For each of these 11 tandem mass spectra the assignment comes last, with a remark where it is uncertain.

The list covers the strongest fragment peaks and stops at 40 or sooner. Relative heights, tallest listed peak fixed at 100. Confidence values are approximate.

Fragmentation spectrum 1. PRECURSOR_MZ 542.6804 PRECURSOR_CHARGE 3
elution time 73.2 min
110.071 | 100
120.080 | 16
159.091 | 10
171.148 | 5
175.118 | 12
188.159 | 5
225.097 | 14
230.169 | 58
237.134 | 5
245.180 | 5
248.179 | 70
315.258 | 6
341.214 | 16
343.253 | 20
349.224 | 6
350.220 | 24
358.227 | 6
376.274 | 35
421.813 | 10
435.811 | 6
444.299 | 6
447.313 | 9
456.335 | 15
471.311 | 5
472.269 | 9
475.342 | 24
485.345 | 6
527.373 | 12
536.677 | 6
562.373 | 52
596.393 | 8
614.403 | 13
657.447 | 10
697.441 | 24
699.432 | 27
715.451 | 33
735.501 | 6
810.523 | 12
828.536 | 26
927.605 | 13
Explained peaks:
376.27: y1 +K(+229.16)
475.34: y2 +V
562.37: y3 +S
699.43: y4 +H
350.22: y4^2+
343.25: b1 +(+229.16)-L
456.34: b2 +L
527.37: b3 +A
614.40: b4 +S
715.45: b5 +T
828.54: b6 +L
927.61: b7 +V
341.21: y4-H2O^2+
596.39: b4-H2O
697.44: b5-H2O
810.52: b6-H2O
315.26: a1
536.68: p-H2O^3+
225.10: internal HS
237.13: internal VH
110.07: Imm-H
230.17: tag ion
Peptide: (+229.16)-LLASTLVHSVK(+229.16) [0.99]
Elemental formula: C69[13C]8H134N16[15N]2O19
Cleavages seen: 10 of 10
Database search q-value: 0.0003
Order taken from the database: none

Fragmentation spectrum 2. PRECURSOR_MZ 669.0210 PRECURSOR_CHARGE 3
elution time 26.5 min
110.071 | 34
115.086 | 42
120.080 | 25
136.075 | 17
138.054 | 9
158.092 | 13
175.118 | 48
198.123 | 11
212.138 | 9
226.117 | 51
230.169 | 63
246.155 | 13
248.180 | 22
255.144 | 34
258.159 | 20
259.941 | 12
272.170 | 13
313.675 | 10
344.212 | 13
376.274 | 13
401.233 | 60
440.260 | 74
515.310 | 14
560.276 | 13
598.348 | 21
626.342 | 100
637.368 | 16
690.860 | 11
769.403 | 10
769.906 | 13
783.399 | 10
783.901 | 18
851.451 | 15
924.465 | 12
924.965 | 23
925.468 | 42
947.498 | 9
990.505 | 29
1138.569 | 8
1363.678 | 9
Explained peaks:
175.12: y1 +R
272.17: y2 +P
440.26: y4 +PA
344.21: b2 +(+229.16)-GG
401.23: b3 +G
626.34: b5 +PQ
851.45: b7 +PQ
783.40: b13^2+
158.09: y1-NH3
255.14: y2-NH3
990.51: y9-NH3
598.35: a5
198.12: internal PQ-CO
226.12: internal PQ
120.08: Imm-F
230.17: tag ion
783.90: b13^2+ isotope
Peptide: (+229.16)-GGGPQPQFPGQREPAPR [0.90]
Elemental formula: C85[13C]4H138N27[15N]O25
Cleavages seen: 7 of 16
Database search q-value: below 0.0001
Order taken from the database: G1-G2, P4-Q5, P6-Q7, F8-E13, P14-A15

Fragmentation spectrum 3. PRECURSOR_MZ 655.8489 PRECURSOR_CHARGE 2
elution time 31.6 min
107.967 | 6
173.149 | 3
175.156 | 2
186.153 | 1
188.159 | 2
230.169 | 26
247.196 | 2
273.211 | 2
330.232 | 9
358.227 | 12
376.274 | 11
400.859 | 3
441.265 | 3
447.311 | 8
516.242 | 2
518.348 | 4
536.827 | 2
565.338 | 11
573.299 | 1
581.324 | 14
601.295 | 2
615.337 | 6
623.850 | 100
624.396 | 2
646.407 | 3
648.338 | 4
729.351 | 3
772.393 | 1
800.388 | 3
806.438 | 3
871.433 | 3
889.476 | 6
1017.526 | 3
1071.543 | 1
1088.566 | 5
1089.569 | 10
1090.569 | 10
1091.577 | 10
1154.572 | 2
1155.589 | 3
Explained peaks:
376.27: y1 +K(+229.16)
447.31: y2 +A
518.35: y3 +A
646.41: y4 +Q
806.44: y5 +C(+57.02)
358.23: b1 +(+229.16)-Q
889.48: y6-CH4SO
441.27: b2-CH4SO
601.30: b3-CH4SO
729.35: b4-CH4SO
800.39: b5-CH4SO
330.23: a1
623.85: p-CH4SO^2+
230.17: tag ion
Peptide: (+229.16)-QM(+15.99)C(+57.02)QAAK(+229.16) [0.99]
Elemental formula: C48[13C]8H97N13[15N]2O16S2
Cleavages seen: 6 of 6
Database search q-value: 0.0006
Order taken from the database: none

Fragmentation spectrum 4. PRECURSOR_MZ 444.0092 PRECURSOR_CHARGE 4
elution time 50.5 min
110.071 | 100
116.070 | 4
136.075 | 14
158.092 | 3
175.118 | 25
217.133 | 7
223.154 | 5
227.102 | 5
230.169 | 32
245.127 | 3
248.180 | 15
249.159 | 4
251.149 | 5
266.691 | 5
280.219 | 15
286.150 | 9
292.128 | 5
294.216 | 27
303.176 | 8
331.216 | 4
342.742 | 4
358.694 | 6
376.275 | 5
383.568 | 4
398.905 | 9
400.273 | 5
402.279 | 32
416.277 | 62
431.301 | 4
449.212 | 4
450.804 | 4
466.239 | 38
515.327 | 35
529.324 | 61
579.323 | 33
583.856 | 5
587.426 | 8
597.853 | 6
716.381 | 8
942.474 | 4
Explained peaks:
175.12: y1 +R
303.18: y2 +Q
466.24: y3 +Y
579.32: y4 +L
716.38: y5 +H
358.69: y5^2+
942.47: y7 +PE
587.43: b1 +(+229.16)-K(+229.16)
294.22: b1^2+
342.74: b2^2+ +P
416.28: b3^2+ +F
529.32: b5^2+ +PE
597.85: b6^2+ +H
398.91: b6^3+
158.09: y1-NH3
286.15: y2-NH3
449.21: y3-NH3
217.13: internal PF-CO
223.15: internal HL-CO
227.10: internal PE
245.13: internal PF
251.15: internal HL
292.13: internal YQ
110.07: Imm-H
136.08: Imm-Y
230.17: tag ion
Peptide: (+229.16)-K(+229.16)PFPEHLYQR [0.99]
Elemental formula: C78[13C]8H131N19[15N]2O19
Cleavages seen: 8 of 9
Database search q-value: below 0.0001
Order taken from the database: P4-E5

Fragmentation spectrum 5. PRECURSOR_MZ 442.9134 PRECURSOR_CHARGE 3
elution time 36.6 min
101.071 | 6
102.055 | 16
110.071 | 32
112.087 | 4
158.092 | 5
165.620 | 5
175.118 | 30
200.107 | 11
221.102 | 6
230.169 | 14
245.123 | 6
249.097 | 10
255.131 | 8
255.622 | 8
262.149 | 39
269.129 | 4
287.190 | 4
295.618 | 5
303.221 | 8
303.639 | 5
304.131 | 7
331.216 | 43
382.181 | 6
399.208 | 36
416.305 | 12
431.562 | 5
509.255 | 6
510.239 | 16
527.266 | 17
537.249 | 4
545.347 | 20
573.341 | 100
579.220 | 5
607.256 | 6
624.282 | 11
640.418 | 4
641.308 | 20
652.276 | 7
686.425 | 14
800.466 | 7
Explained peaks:
175.12: y1 +R
262.15: y2 +S
399.21: y3 +H
200.11: y3^2+
527.27: y4 +Q
641.31: y5 +N
331.22: b1 +(+229.16)-T
573.34: b3 +LE
686.43: b4 +L
800.47: b5 +N
158.09: y1-NH3
245.12: y2-NH3
382.18: y3-NH3
509.26: y4-H2O
510.24: y4-NH3
255.13: y4-H2O^2+
255.62: y4-NH3^2+
624.28: y5-NH3
303.22: a1
416.31: a2
545.35: a3
101.07: Imm-Q
102.06: Imm-E
110.07: Imm-H
112.09: Imm-R-NH3
230.17: tag ion
Peptide: (+229.16)-TLELNQHSR [0.99]
Elemental formula: C53[13C]4H96N17[15N]O18
Cleavages seen: 7 of 8
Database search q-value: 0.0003
Order taken from the database: L2-E3

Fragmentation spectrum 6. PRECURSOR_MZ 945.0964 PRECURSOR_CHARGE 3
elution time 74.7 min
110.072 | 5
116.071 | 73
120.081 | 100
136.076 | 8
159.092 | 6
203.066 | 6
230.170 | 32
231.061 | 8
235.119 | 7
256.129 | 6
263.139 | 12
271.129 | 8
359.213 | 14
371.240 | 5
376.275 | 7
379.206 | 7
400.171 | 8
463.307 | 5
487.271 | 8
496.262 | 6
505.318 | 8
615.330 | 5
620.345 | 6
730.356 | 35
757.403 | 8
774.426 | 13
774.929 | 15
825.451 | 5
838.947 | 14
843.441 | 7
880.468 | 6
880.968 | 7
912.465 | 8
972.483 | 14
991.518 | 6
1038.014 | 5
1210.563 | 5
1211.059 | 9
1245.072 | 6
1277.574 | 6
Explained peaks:
116.07: y1 +P
263.14: y2 +F
359.21: b1 +(+229.16)-E
487.27: b2 +Q
615.33: b3 +Q
730.36: b4 +D
843.44: b5 +L
972.48: b6 +E
774.43: b9^2+ +FAK(+229.16)
838.95: b10^2+ +E
912.47: b11^2+ +M(+15.99)
203.07: internal DS
231.06: internal DD
120.08: Imm-F
230.17: tag ion
774.93: b9^2+ isotope
Peptide: (+229.16)-EQQDLEFAK(+229.16)EM(+15.99)AEDDDDSFP [0.99]
Elemental formula: C115[13C]8H183N25[15N]2O47S
Cleavages seen: 11 of 19
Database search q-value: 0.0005
Order taken from the database: F7-K9, A12-S18

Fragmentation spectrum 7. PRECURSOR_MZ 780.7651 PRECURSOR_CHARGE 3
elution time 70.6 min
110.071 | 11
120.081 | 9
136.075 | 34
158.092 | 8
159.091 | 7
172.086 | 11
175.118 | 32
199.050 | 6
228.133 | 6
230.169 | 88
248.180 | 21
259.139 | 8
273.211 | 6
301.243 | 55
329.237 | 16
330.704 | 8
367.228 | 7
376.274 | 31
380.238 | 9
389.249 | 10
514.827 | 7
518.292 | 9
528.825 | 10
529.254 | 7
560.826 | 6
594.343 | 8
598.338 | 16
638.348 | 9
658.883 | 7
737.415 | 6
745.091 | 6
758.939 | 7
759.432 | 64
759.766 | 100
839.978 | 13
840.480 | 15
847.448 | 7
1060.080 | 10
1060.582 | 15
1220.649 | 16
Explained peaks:
175.12: y1 +R
389.25: y3 +IT
518.29: y4 +E
847.45: y7 +SIE
1220.65: y10 +PYL
839.98: y12^2+ +K(+229.16)T
329.24: b1 +(+229.16)-V
560.83: b6^2+
158.09: y1-NH3
259.14: y2-NH3
598.34: b4-CH4SO
301.24: a1
759.43: p-CH4SO^3+
136.08: Imm-Y
230.17: tag ion
759.77: p-CH4SO^3+ isotope
840.48: y12^2+ isotope
Peptide: (+229.16)-VM(+15.99)ADK(+229.16)TPYLSIEEITR [0.90]
Elemental formula: C98[13C]8H176N22[15N]2O32S
Cleavages seen: 7 of 15
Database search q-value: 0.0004
Order taken from the database: M2-D4, K5-T6, P7-L9, S10-E12, I14-T15

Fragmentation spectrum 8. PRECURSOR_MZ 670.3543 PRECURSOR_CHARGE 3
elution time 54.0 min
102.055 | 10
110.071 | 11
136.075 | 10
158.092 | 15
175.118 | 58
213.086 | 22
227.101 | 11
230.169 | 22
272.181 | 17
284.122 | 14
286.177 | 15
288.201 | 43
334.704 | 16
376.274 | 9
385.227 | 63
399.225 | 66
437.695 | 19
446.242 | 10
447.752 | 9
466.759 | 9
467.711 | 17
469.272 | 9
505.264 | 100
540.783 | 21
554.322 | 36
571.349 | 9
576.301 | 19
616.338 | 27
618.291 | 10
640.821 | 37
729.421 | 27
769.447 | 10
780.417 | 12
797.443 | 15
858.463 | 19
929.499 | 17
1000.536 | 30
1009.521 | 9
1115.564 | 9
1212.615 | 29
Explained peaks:
175.12: y1 +R
288.20: y2 +L
616.34: y5 +AQE
729.42: y6 +L
858.46: y7 +E
929.50: y8 +A
1000.54: y9 +A
1115.56: y10 +D
1212.62: y11 +P
571.35: b3 +(+229.16)-RGQ
286.18: b3^2+
334.70: b4^2+ +P
797.44: b5 +E
399.23: b5^2+
447.75: b6^2+ +P
1009.52: b7 +D
505.26: b7^2+
540.78: b8^2+ +A
576.30: b9^2+ +A
640.82: b10^2+ +E
158.09: y1-NH3
554.32: b3-NH3
780.42: b5-NH3
769.45: a5
213.09: internal PD
227.10: internal PE
284.12: internal PDA
102.06: Imm-E
230.17: tag ion
Peptide: (+229.16)-RGQPEPDAAELAQELR [0.99]
Elemental formula: C82[13C]4H142N25[15N]O29
Cleavages seen: 11 of 15
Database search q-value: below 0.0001
Order taken from the database: R1-Q3, A12-E14

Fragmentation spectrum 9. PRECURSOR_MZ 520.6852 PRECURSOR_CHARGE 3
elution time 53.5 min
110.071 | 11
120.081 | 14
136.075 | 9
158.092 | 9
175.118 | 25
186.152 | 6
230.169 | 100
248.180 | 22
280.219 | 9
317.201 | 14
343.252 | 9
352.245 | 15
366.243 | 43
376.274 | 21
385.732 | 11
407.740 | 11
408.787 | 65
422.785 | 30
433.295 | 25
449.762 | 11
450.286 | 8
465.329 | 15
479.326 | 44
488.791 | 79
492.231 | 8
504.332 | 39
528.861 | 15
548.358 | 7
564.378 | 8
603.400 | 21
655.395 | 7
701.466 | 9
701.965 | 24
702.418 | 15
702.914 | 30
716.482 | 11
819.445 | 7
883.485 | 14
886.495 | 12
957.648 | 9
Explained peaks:
376.27: y1 +K(+229.16)
433.30: y2 +G
504.33: y3 +A
603.40: y4 +V
716.48: y5 +L
366.24: b3^2+ +(+229.16)-K(+229.16)GS
422.79: b4^2+ +I
957.65: b5 +L
479.33: b5^2+
528.86: b6^2+ +V
564.38: b7^2+ +A
450.29: y7-NH3^2+
230.17: tag ion
Peptide: (+229.16)-K(+229.16)GSILVAGK(+229.16) [0.99]
Elemental formula: C63[13C]12H133N14[15N]3O17
Cleavages seen: 6 of 8
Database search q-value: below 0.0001
Order taken from the database: K1-S3

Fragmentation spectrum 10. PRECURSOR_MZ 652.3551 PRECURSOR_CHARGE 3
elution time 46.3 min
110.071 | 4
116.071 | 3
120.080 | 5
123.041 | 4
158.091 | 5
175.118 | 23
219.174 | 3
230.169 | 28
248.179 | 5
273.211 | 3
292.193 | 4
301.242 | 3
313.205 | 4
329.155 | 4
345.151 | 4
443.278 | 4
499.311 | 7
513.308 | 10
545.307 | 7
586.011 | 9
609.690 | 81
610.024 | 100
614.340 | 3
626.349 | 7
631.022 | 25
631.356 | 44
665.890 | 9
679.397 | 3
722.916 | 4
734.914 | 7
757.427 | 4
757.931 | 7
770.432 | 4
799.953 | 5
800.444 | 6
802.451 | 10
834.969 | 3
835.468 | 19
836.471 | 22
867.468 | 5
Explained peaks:
175.12: y1 +R
802.45: y7
158.09: y1-NH3
631.02: p-CH4SO^3+
120.08: Imm-F
230.17: tag ion
631.36: p-CH4SO^3+ isotope
Peptide: (+229.16)-M(+15.99)ASM(+15.99)NK(+229.16)PAFQAIR [0.60]

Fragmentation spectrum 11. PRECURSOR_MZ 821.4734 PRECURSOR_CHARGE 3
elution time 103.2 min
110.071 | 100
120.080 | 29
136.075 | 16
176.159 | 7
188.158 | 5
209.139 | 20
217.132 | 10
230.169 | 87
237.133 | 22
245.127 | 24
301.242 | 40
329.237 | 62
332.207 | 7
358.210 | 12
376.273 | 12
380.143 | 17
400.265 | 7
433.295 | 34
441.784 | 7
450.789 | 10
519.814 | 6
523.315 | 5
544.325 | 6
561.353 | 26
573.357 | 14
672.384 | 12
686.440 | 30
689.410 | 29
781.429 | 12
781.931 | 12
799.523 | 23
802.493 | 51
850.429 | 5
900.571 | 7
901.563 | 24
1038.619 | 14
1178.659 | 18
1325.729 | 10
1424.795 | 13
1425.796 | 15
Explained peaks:
376.27: y1 +K(+229.16)
433.30: y2 +G
561.35: y3 +Q
689.41: y4 +Q
802.49: y5 +I
901.56: y6 +V
1038.62: y7 +H
519.81: y7^2+
781.93: y11^2+
329.24: b1 +(+229.16)-V
573.36: b3 +PF
686.44: b4 +I
799.52: b5 +L
900.57: b6 +T
1178.66: b8 +YD
1325.73: b9 +F
1424.80: b10 +V
781.43: b11^2+ +H
544.33: y3-NH3
672.38: y4-NH3
301.24: a1
209.14: internal VH-CO
217.13: internal PF-CO
237.13: internal VH
245.13: internal PF
358.21: internal PFI
380.14: internal TYD
110.07: Imm-H
120.08: Imm-F
136.08: Imm-Y
230.17: tag ion
1425.80: b10 isotope
Peptide: (+229.16)-VPFILTYDFVHVIQQGK(+229.16) [0.99]
Elemental formula: C113[13C]8H186N24[15N]2O28
Cleavages seen: 14 of 16
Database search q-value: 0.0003
Order taken from the database: P2-F3, Y7-D8

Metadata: Sample: Mus musculus. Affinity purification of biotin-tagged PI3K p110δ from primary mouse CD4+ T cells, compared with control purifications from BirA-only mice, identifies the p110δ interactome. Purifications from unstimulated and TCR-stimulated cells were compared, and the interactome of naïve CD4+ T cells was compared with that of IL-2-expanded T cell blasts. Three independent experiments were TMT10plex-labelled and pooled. Sample details: material: CD4+ T cell blasts; extract: streptavidin affinity purification; mixed: p110δ-AviTag vs control pull-down, unstimulated vs TCR-stimulated. Enzyme used for proteolysis: trypsin. MS2 spectra: HCD, acquired on Q Exactive Plus.